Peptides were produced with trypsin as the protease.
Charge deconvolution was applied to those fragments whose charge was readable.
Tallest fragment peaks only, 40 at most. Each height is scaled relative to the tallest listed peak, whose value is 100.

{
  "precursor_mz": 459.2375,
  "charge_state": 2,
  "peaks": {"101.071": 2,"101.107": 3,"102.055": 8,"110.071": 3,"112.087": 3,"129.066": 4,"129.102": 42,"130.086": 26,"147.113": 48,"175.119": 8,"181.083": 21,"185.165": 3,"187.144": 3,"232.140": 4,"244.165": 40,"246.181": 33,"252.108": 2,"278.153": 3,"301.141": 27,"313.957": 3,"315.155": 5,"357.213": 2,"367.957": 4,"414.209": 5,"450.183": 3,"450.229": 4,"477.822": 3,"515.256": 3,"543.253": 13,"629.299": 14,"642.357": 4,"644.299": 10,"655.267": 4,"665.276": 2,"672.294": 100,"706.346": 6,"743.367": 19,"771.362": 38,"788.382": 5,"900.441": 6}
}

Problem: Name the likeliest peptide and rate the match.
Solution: RQEEEVK
Conf.: high, 95%
Alternatives: n/a

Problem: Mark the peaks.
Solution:
101.071: Q immonium
101.107: K immonium
102.055: E immonium
112.087: R-17 immonium
129.102: y(1)-18
130.086: y(1)-17
147.113: y(1)
246.181: y(2)
357.213: y(3)-18
414.209: b(3)
450.229: parent-18^2
515.256: a(4)
543.253: b(4)
644.299: a(5)
655.267: b(5)-17
672.294: b(5)
743.367: a(6)
771.362: b(6)

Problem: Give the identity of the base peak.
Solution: At m/z 672.294: b(5), corresponding to the first 5 residues (RQEEE), charge 1+.